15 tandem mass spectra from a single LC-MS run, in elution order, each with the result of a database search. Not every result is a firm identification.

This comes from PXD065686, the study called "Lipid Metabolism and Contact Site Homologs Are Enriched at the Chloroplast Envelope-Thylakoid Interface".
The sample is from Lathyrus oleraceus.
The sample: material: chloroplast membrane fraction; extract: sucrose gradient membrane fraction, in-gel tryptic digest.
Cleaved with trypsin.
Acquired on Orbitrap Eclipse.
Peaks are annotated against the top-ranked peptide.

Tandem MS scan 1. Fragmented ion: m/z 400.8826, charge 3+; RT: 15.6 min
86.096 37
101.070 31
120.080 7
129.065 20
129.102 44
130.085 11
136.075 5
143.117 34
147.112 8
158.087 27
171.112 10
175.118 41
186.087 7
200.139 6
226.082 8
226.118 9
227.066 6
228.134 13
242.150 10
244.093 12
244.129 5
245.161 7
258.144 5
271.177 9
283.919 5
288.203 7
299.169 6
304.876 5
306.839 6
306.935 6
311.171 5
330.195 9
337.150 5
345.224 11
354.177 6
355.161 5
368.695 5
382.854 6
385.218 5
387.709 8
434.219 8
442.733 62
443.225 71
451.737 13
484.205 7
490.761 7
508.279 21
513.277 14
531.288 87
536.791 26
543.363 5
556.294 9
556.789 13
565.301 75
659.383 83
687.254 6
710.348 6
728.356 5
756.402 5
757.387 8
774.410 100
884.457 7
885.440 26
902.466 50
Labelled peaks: imm. L/I at 86.096, a2 at 101.070, b2 at 129.065, int GL-CO at 143.117, int GL at 171.112, y1 at 175.118, b3 at 186.087, int GGL at 228.134, int LQ at 242.150, int QD at 244.093, int DK at 244.129, int KE at 258.144, y2-NH3 at 271.177, y2 at 288.203, b4 at 299.169, y6(2+) at 330.195, y3 at 345.224, y4-NH3 at 385.218, y7(2+) at 387.709, y8-H2O(2+) at 442.733, y8-NH3(2+) at 443.225, y8(2+) at 451.737, y9(2+) at 508.279, y5-H2O at 513.277, y5 at 531.288, y10(2+) at 536.791, y11-H2O(2+) at 556.294, y11-NH3(2+) at 556.789, y11(2+) at 565.301, y6 at 659.383, y7-H2O at 756.402, y7-NH3 at 757.387, y7 at 774.410, y8-H2O at 884.457, y8-NH3 at 885.440, y8 at 902.466
Match: AGGLQDKEGGIR
Certainty: 99%
From protein: NAD(P)-binding domain-containing protein (KIW84_034442, A0A9D4Y402)

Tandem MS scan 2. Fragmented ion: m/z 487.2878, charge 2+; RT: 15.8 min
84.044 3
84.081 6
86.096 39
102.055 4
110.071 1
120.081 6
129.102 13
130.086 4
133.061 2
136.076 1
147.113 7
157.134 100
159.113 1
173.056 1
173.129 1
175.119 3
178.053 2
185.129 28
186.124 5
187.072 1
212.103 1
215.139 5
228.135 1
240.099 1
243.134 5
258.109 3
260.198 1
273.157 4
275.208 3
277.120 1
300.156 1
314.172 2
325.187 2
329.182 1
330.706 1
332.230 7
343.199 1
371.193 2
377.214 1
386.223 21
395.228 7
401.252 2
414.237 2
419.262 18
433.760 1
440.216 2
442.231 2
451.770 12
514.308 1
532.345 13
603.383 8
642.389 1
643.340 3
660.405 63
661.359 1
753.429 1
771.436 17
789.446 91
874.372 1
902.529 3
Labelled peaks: imm. E-H2O at 84.044, imm. K-NH3 at 84.081, imm. L/I at 86.096, imm. E at 102.055, y1-H2O at 129.102, y1-NH3 at 130.086, y1 at 147.113, a2 at 157.134, b2 at 185.129, int GK at 186.124, int EG at 187.072, int LE-CO at 215.139, int EGA-H2O at 240.099, int LE at 243.134, int EGA at 258.109, int SGK at 273.157, y2 at 275.208, int LEG at 300.156, b3 at 314.172, int GALS at 329.182, y7(2+) at 330.706, y3 at 332.230, a4 at 343.199, b4 at 371.193, y8-H2O(2+) at 386.223, y8(2+) at 395.228, y4-H2O at 401.252, b9(2+) at 414.237, y4 at 419.262, b5 at 442.231, y9(2+) at 451.770, y5 at 532.345, y6 at 603.383, y7-H2O at 642.389, y7 at 660.405, y8-H2O at 771.436, y8 at 789.446, y9 at 902.529
Match: ALEGALSGKK
Certainty: 99%
From protein: Uncharacterized protein (KIW84_040119, A0A9D4X670)

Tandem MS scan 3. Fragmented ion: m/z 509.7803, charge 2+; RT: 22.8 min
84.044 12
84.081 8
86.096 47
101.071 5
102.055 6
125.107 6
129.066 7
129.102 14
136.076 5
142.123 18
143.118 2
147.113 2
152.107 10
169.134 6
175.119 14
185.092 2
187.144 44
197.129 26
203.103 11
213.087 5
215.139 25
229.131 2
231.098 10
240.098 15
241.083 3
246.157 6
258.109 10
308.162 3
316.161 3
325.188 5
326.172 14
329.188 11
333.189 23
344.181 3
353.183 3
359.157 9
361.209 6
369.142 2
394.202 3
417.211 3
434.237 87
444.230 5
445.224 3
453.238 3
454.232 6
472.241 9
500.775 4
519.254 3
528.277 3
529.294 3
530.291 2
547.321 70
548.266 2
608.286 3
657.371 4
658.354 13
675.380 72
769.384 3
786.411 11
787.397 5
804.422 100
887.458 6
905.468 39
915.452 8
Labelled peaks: imm. E-H2O at 84.044, imm. L/I at 86.096, imm. Q at 101.071, imm. E at 102.055, y1 at 175.119, a2 at 187.144, b2-H2O at 197.129, int TE-CO at 203.103, int TE-H2O at 213.087, b2 at 215.139, y2-NH3 at 229.131, int TE at 231.098, int EQ-H2O at 240.098, y2 at 246.157, int EQ at 258.109, y3-NH3 at 316.161, b3-H2O at 326.172, y6-H2O(2+) at 329.188, y3 at 333.189, b3 at 344.181, int TEQ at 359.157, y7-NH3(2+) at 394.202, y4-NH3 at 417.211, y4 at 434.237, y8-H2O(2+) at 444.230, y8(2+) at 453.238, b4-H2O at 454.232, b4 at 472.241, prec-H2O(2+) at 500.775, y5-NH3 at 530.291, y5 at 547.321, y6-H2O at 657.371, y6-NH3 at 658.354, y6 at 675.380, y7-H2O at 786.411, y7-NH3 at 787.397, y7 at 804.422, y8-H2O at 887.458, y8 at 905.468
Match: LTEQITSAR
Certainty: 99%
From protein: Mg-protoporphyrin IX chelatase (ChlI, G9FRT5)

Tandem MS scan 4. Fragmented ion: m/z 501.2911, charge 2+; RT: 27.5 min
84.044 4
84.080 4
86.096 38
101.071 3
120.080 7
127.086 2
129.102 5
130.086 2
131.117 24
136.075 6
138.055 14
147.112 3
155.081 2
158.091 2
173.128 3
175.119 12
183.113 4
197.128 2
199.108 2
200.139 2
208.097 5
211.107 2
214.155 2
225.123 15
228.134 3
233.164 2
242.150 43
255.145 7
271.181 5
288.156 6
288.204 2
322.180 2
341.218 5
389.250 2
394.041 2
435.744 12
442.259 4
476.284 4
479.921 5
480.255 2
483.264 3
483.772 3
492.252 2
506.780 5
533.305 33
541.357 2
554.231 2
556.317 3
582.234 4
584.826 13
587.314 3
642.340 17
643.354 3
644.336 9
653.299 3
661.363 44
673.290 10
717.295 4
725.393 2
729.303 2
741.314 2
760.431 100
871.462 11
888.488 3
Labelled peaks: imm. Q-NH3 at 84.044, imm. L/I at 86.096, imm. Q at 101.071, y1-NH3 at 158.091, y1 at 175.119, int QV-CO at 200.139, a2 at 214.155, b2-NH3 at 225.123, int QV at 228.134, b2 at 242.150, y2 at 288.204, y6-H2O(2+) at 322.180, b3 at 341.218, y3 at 389.250, y8-H2O(2+) at 435.744, y4 at 476.284, y5 at 533.305, y6-H2O at 643.354, y6-NH3 at 644.336, y6 at 661.363, y7 at 760.431, y8-NH3 at 871.462, y8 at 888.488
Match: LQVQGSTLR
Certainty: 99%
From protein: Uncharacterized protein (KIW84_055675, A0A9D4X133)

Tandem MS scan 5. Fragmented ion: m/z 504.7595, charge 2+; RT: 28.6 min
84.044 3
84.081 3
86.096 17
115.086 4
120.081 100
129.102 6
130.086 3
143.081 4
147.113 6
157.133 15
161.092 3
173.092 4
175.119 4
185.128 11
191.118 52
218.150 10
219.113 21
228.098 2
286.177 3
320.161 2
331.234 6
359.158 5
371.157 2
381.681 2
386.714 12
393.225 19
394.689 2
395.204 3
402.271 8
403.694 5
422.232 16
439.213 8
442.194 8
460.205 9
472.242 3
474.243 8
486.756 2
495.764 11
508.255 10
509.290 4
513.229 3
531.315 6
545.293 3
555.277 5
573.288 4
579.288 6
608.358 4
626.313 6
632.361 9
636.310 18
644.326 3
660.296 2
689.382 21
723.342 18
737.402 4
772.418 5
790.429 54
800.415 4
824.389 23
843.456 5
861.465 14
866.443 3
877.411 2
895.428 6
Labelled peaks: -
Match: unknown

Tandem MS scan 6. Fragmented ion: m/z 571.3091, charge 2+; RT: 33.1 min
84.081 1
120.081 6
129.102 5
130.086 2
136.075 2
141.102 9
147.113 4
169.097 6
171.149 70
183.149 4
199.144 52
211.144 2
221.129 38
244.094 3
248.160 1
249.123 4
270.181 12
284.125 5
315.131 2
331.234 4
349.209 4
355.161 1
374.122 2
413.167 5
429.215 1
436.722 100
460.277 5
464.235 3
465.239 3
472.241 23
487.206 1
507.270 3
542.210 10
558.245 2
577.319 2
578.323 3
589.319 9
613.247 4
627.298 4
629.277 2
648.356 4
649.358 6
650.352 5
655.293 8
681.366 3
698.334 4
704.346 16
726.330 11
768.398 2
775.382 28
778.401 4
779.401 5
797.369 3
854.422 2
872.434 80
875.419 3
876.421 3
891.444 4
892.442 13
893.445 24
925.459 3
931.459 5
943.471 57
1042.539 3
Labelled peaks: -
Match: none found
A peptide near this m/z would explain some peaks: TFNEALDTTK (2+), giving y1 at 147.113, y2 at 248.160, b2 at 249.123, y3 at 349.209, y4 at 464.235, y5 at 577.319, y6 at 648.356, y8 at 891.444

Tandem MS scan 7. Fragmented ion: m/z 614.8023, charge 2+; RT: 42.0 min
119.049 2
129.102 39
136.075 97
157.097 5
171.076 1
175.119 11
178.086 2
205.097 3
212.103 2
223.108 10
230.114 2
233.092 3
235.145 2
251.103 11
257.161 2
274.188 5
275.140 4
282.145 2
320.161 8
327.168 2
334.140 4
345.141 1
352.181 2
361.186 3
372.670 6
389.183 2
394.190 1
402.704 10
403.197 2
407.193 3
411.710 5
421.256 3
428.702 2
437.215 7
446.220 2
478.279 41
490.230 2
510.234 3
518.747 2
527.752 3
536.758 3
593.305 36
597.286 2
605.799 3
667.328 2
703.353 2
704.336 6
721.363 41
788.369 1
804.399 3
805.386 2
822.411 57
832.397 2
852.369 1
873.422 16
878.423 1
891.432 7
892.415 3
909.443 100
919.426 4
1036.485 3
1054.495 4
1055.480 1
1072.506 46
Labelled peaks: a2 at 129.102, imm. Y at 136.075, b2 at 157.097, y1 at 175.119, int GF at 205.097, int TQ-H2O at 212.103, int YS-CO at 223.108, int TQ at 230.114, int YS-H2O at 233.092, int YS at 251.103, y2-NH3 at 257.161, y2 at 274.188, b3 at 320.161, int TQD at 345.141, y6-H2O(2+) at 352.181, y6(2+) at 361.186, b4-H2O at 389.183, y7-H2O(2+) at 402.704, y7-NH3(2+) at 403.197, b4 at 407.193, y7(2+) at 411.710, y3 at 421.256, y8-H2O(2+) at 446.220, y4 at 478.279, b5-H2O at 490.230, y9-H2O(2+) at 527.752, y9(2+) at 536.758, y5 at 593.305, prec-H2O(2+) at 605.799, y6-H2O at 703.353, y6-NH3 at 704.336, y6 at 721.363, y7-H2O at 804.399, y7-NH3 at 805.386, y7 at 822.411, y8-H2O at 891.432, y8-NH3 at 892.415, y8 at 909.443, b10 at 1054.495, y9-NH3 at 1055.480, y9 at 1072.506
Match: GVYSTQDGFVR
Certainty: 99%
From protein: Protein TIC 100 (KIW84_057159, A0A9D4X3G5)

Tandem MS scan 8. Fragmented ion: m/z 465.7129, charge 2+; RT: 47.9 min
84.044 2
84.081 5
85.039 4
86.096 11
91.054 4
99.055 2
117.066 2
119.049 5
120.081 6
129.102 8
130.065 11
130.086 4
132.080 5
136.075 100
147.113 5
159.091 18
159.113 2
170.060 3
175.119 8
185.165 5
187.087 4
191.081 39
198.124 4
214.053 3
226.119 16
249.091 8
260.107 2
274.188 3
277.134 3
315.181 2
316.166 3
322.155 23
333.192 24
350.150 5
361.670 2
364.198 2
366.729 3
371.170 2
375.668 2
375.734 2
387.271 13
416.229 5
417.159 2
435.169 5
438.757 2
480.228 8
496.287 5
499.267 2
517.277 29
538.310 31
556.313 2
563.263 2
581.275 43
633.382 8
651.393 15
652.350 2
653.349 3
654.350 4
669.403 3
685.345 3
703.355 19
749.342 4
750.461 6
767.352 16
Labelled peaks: -
Match: no confident match

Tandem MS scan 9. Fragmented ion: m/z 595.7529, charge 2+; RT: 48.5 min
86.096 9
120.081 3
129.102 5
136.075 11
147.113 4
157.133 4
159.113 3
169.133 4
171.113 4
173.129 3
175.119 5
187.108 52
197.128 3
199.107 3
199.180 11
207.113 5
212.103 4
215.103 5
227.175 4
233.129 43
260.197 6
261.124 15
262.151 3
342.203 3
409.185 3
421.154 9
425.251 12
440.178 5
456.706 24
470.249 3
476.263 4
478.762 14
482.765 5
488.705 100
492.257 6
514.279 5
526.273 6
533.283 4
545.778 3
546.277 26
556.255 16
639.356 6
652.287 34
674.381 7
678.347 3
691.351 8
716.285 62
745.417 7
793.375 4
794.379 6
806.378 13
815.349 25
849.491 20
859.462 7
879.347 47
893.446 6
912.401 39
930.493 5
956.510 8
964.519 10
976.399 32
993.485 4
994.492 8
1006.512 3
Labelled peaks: imm. F at 120.081, imm. Y at 136.075, int VP-CO at 169.133, y1 at 175.119, a2 at 187.108, int VP at 197.128, b2 at 215.103, int PY-CO at 233.129, int PY at 261.124, y2 at 262.151, y3 at 409.185, int PYC(+57.02) at 421.154, y6(2+) at 440.178, y7-CH4SO(2+) at 456.706, y7(2+) at 488.705, y4-CH4SO at 492.257, y4 at 556.255, y5-CH4SO at 652.287, y5 at 716.285, y6-CH4SO at 815.349, y6 at 879.347, y7-CH4SO at 912.401, y7 at 976.399
Match: DVPYC(+57.02)FM(+15.99)SR
Certainty: 99%
From protein: Mechanosensitive ion channel MscS domain-containing protein (KIW84_045320, A0A9D4XK46)
Looks chimeric with: ILDPLLHQNK (2+), giving y1 at 147.113, b2 at 227.175, b3 at 342.203, y4 at 526.273, y5 at 639.356, y7 at 849.491, y8 at 964.519

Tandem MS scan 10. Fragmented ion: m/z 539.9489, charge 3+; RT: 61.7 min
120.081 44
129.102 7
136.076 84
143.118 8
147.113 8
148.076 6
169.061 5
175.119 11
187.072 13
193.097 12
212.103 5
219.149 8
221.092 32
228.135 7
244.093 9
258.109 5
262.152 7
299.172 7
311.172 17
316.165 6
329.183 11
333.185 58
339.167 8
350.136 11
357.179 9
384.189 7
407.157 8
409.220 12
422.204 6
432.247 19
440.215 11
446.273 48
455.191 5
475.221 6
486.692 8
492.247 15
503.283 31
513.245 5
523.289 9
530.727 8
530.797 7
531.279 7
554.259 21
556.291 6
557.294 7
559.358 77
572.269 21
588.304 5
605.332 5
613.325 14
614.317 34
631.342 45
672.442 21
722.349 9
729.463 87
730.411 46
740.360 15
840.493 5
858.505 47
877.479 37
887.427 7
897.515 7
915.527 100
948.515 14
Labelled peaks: -
Match: not identified
A peptide near this m/z would explain some peaks: EGAVTGGPAFVQAVGEK (3+), giving y1 at 147.113, b2 at 187.072, b3 at 258.109, b4 at 357.179, y4 at 432.247, y5 at 503.283, b7 at 572.269, y6 at 631.342, y7 at 730.411, b9 at 740.360, y8 at 877.479, b10 at 887.427, y9 at 948.515

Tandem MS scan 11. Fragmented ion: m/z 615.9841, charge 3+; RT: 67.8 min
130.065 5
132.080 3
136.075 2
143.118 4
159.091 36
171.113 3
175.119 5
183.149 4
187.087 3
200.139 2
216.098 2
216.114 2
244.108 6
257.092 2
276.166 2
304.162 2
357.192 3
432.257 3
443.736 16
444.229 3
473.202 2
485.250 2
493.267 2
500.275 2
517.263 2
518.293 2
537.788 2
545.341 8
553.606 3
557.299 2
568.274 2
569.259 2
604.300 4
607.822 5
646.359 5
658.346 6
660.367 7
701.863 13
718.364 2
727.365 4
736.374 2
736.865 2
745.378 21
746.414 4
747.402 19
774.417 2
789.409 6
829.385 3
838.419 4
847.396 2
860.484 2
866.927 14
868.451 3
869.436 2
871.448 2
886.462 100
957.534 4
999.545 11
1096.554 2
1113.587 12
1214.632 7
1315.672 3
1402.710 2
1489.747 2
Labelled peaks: a2 at 143.118, imm. W at 159.091, b2 at 171.113, y1 at 175.119, int TN at 216.098, int GW-CO at 216.114, int GW at 244.108, y2 at 304.162, b3 at 357.192, y3 at 432.257, y7(2+) at 443.736, b4 at 444.229, y8(2+) at 500.275, y4 at 545.341, y9(2+) at 557.299, y10(2+) at 607.822, y11(2+) at 658.346, y5 at 660.367, y12(2+) at 701.863, y13-H2O(2+) at 736.374, y13-NH3(2+) at 736.865, y13(2+) at 745.378, y6 at 789.409, b8-H2O at 829.385, y14(2+) at 838.419, b8 at 847.396, y15(2+) at 866.927, y7-H2O at 868.451, y7-NH3 at 869.436, y7 at 886.462, y8 at 999.545, y9-NH3 at 1096.554, y9 at 1113.587, y10 at 1214.632, y11 at 1315.672, y12 at 1402.710, y13 at 1489.747
Match: LGWSSTTNLPEDLKER
Certainty: 99%
From protein: Chloroplast stem-loop binding protein of 41 kDa a (KIW84_061687, A0A9D4W580)

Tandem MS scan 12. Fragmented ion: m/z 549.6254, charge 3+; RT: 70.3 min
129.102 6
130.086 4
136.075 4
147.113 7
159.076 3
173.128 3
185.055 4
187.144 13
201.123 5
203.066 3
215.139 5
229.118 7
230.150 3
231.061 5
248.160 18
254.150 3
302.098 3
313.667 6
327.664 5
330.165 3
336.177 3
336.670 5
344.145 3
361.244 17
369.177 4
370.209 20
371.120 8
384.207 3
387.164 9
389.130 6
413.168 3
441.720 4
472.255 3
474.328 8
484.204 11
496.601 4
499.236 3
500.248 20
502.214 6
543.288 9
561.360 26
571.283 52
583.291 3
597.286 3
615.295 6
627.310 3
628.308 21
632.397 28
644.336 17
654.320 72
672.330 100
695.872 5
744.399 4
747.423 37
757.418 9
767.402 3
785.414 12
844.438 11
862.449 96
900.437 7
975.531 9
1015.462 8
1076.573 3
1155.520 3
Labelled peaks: y1-H2O at 129.102, y1-NH3 at 130.086, y1 at 147.113, int AS at 159.076, int SL-CO at 173.128, int TI-CO at 187.144, int SL at 201.123, int DD-CO at 203.066, int TI at 215.139, int DL at 229.118, y2-H2O at 230.150, int DD at 231.061, y2 at 248.160, int DDA at 302.098, b6-H2O(2+) at 327.664, int TID at 330.165, b6(2+) at 336.670, int IDD at 344.145, y3 at 361.244, b7-H2O(2+) at 384.207, b3 at 387.164, int DDAS at 389.130, b8-H2O(2+) at 441.720, y4 at 474.328, b9-H2O(2+) at 499.236, b4 at 500.248, a5 at 543.288, y5 at 561.360, b5 at 571.283, y6 at 632.397, a6 at 644.336, b6-H2O at 654.320, b6 at 672.330, y7 at 747.423, y14-H2O(2+) at 757.418, b7-H2O at 767.402, b7 at 785.414, y8-H2O at 844.438, y8 at 862.449, b8 at 900.437, y9 at 975.531, b9 at 1015.462, y10 at 1076.573, b11-H2O at 1155.520
Match: DRDLATIDDASLLTK
Certainty: 99%
From protein: K(+) efflux antiporter 2 (KIW84_033671, A0A9D4XWH9)

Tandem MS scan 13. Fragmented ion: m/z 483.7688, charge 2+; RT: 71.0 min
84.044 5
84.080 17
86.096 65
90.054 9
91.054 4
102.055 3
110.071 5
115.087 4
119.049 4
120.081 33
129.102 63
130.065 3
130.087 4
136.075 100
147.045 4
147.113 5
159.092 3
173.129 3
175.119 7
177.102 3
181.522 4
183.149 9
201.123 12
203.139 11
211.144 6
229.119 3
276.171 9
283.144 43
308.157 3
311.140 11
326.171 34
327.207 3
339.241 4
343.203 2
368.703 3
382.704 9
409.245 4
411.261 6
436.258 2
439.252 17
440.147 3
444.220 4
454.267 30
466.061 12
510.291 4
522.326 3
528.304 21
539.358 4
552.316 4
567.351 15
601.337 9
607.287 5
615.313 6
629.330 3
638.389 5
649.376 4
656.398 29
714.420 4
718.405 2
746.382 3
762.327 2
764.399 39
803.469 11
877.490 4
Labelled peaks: imm. K-NH3 at 84.080, imm. L/I at 86.096, y1 at 90.054, imm. F at 120.081, imm. Y at 136.075, int PL-CO at 183.149, int LD-CO at 201.123, y2 at 203.139, int PL at 211.144, int LD at 229.119, int FK at 276.171, a2 at 283.144, b2 at 311.140, int PLD at 326.171, int KPL at 339.241, b6(2+) at 382.704, b7(2+) at 439.252, int KPLD at 454.267, y5-H2O at 510.291, y5 at 528.304, y6-H2O at 638.389, b5 at 649.376, y6 at 656.398, b6-H2O at 746.382, b6 at 764.399, y7 at 803.469, b7 at 877.490
Match: YFKPLDLA
Certainty: 99%
From protein: Chlororespiratory reduction 42 (KIW84_053218, A0A9D5AIH4)

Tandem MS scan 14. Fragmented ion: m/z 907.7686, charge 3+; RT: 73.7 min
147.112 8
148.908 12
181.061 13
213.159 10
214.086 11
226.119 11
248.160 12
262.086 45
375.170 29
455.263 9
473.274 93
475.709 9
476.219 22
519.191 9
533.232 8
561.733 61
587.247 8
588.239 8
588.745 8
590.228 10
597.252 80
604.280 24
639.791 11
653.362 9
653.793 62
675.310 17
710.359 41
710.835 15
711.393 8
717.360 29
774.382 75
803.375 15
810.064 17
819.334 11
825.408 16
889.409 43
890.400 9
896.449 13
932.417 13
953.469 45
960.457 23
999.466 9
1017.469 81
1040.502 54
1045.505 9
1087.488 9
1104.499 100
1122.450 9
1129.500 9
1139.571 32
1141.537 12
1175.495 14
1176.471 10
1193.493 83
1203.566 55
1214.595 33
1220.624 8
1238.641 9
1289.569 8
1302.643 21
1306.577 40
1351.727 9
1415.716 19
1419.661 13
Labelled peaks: -
Match: no reliable match

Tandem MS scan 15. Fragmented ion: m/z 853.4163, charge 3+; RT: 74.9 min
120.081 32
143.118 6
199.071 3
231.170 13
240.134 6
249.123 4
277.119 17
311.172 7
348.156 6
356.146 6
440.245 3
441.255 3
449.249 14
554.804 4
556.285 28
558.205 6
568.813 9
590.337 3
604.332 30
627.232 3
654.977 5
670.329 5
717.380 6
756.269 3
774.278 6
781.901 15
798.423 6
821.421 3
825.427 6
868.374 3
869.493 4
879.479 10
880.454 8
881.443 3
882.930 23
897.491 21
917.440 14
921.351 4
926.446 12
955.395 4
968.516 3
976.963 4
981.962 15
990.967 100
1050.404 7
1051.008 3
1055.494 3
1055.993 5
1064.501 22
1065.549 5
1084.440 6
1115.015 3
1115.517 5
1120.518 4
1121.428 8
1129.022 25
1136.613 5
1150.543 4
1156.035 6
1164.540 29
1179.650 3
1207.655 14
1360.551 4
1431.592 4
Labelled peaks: -
Match: no reliable match